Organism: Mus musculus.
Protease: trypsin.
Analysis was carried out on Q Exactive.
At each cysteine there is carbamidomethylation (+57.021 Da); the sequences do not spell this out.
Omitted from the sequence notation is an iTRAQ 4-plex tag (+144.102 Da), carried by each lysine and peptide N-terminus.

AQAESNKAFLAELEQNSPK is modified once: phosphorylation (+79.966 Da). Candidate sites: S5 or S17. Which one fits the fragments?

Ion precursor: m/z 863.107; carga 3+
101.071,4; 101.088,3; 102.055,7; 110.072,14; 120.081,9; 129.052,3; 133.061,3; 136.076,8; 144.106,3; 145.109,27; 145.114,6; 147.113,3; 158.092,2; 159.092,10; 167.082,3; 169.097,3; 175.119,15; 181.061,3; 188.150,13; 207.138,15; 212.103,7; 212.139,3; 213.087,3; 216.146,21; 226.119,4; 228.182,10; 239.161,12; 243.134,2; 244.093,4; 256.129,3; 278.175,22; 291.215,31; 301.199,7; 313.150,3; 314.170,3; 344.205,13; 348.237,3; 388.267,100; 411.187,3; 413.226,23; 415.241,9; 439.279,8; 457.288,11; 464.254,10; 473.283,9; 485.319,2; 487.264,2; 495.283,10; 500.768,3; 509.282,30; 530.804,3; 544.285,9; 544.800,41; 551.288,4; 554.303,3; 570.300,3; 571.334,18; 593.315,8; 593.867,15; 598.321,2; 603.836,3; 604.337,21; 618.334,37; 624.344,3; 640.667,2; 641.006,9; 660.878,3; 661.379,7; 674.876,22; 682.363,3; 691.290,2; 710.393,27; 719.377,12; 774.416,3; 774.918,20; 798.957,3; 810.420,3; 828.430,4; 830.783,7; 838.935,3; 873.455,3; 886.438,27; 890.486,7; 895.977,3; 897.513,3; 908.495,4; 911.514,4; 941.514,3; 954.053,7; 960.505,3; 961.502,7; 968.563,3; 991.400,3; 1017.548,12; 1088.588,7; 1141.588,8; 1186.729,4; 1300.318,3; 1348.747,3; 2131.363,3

Localized to S17: AQAESNKAFLAELEQNS[+79.9663]PK. The fragment evidence, b7^2+ at 509.282, b8^2+ at 544.800 and b9^2+ at 618.334, agrees with S17 but not with S5.

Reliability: secure, 99%
Identified fragments: y2 (388.27); b8^2+ (544.80); b9^2+ (618.33); y1 (291.22); b7^2+ (509.28); b11^2+ (710.39); cleaved tag (145.11); b10^2+ (674.88); b1 (216.15); b12^2+ (774.92); y4-H3PO4 (571.33); a1 (188.15); b2 (344.21); b7 (1017.55); y3-H3PO4 (457.29); immonium F (120.08); b3 (415.24); b4 (544.29); y9-H3PO4 (1141.59); b8 (1088.59); immonium E (102.06); y6-H3PO4 (828.43); immonium Q (101.07); y7-H3PO4 (941.51); int. LAE (314.17); b10 (1348.75); b14^2+ (895.98); b7-NH3^2+ (500.77); int. EL (243.13)